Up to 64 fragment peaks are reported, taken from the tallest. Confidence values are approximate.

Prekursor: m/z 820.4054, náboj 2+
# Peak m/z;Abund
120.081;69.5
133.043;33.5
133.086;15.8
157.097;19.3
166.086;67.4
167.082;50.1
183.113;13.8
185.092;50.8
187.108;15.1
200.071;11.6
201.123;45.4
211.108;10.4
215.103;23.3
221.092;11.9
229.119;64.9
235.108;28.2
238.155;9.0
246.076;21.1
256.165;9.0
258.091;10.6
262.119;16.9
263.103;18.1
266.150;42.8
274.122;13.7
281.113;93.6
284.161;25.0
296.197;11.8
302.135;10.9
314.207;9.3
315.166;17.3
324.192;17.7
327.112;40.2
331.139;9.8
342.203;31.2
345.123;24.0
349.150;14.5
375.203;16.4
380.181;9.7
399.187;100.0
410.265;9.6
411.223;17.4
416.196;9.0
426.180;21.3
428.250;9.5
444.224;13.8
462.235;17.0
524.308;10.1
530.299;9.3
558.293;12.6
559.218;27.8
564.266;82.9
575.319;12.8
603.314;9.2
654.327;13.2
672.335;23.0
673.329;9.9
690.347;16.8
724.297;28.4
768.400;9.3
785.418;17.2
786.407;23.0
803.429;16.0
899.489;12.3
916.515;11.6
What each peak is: 166.086 y1; 281.113 y2; 380.181 y3; 564.266 y5; 724.297 y6; 229.119 b2; 342.203 b3; 603.314 b5; 690.347 b6; 803.429 b7; 916.515 b8; 263.103 y2-H2O; 211.108 b2-H2O; 324.192 b3-H2O; 672.335 b6-H2O; 785.418 b7-H2O; 786.407 b7-NH3; 899.489 b8-NH3; 201.123 a2; 314.207 a3; 575.319 a5; 157.097 internal PS-CO; 167.082 internal PS-H2O; 185.092 internal PS; 187.108 internal SV; 215.103 internal VD; 258.091 internal C[Carbamidomethyl]P; 262.119 internal FN; 266.150 internal PSV-H2O; 274.122 internal LC[Carbamidomethyl]; 284.161 internal PSV; 302.135 internal SVD; 315.166 internal NSL; 327.112 internal C[Carbamidomethyl]PS-H2O; 331.139 internal FNS-H2O; 345.123 internal C[Carbamidomethyl]PS; 349.150 internal FNS; 375.203 internal IFN; 399.187 internal PSVD; 428.250 internal NSLL; 462.235 internal IFNS; 120.081 Imm-F; 133.043 Imm-C(cam)
What it could be:
1. EVIFNSLLC[Carbamidomethyl]PSVDF (99%)
Error: -0.1 ppm
Matched intensity: 81%
Cleavages seen: 10 of 13
Peptide ends: one end was not made by the enzyme

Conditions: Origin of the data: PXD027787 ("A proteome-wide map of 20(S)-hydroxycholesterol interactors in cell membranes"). The sample derives from Mus musculus. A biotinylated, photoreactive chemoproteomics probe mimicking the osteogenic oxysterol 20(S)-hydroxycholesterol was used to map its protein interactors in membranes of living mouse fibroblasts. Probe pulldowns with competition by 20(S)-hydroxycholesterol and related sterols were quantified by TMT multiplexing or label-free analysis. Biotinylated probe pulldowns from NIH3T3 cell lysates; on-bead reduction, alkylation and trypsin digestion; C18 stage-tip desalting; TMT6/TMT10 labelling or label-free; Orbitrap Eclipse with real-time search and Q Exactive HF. Sample conditions: strain: NIH3T3; material: cell lysate; extract: biotinylated 20(S)-hydroxycholesterol probe pulldown. Proteins were subjected to digestion with trypsin. The fragments were produced by HCD.